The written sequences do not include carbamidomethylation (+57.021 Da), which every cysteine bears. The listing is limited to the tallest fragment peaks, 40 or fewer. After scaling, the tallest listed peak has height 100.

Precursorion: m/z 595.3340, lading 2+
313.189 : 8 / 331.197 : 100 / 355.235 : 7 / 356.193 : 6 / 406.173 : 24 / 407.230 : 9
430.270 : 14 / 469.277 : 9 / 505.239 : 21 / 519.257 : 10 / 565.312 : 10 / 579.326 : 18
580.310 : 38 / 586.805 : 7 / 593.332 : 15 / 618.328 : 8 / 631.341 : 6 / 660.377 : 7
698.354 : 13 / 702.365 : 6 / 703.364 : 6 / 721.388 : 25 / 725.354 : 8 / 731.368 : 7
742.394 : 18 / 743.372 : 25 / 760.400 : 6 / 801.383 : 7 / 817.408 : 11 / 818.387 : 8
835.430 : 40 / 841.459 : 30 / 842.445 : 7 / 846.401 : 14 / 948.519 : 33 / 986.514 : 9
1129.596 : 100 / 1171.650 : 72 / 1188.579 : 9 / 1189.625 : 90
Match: QLINQYVPSK (confidence 99%)
Share of listed intensity explained: 53%
Cleavages seen: 6 of 9
Neutral mass: 1188.653 Da
Annotated peaks:
331.197,y3
835.430,y7
580.310,b5-NH3
948.519,y8
841.459,b7-H2O
743.372,b6-NH3
721.388,y6
406.173,int. NQY
505.239,int. NQYV
742.394,b6-H2O
579.326,b5-H2O
593.332,y5
430.270,y4
519.257,int. INQY
469.277,b4
313.189,y3-H2O
842.445,b7-NH3
355.235,b3
356.193,int. INQ
760.400,b6

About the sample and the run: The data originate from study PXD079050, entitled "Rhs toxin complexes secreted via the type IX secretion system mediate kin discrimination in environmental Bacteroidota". Sample species: Chryseobacterium nematophagum. The sample: material: culture supernatant (secreted proteins); time: overnight culture; extract: TCA precipitation. Protease: trypsin. Data acquired on timsTOF HT.